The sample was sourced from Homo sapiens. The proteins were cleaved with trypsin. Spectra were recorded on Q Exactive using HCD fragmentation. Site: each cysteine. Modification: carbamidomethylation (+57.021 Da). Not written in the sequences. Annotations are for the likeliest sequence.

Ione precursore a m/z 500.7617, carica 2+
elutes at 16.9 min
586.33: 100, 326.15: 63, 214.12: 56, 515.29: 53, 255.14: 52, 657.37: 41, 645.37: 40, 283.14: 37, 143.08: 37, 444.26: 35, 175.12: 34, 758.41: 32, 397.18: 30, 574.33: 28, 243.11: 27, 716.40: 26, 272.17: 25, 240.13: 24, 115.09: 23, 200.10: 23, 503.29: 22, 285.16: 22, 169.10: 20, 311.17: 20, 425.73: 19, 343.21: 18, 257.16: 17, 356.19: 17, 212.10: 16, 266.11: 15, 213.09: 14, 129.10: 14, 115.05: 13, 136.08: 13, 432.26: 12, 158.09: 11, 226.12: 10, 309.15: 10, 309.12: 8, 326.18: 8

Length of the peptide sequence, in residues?
It contains 12 residues.

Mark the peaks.
b3: 214.12
y2-NH3: 255.14
b2: 143.08
y1: 175.12
y2: 272.17
a2: 115.09
int. AAG: 200.10
b4: 285.16
a4: 257.16
b5: 356.19
y1-NH3: 158.09

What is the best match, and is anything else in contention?
- AAAAAAGSGTPR (0.99)

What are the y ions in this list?
y1 and y2.

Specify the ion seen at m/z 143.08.
That peak, m/z 143.08, is b2: the first 2 residues (AA), charge 1+.

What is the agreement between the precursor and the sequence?
theoretical_mz=500.7622; error=-0.9 ppm.

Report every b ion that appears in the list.
b2, b3, b4 and b5.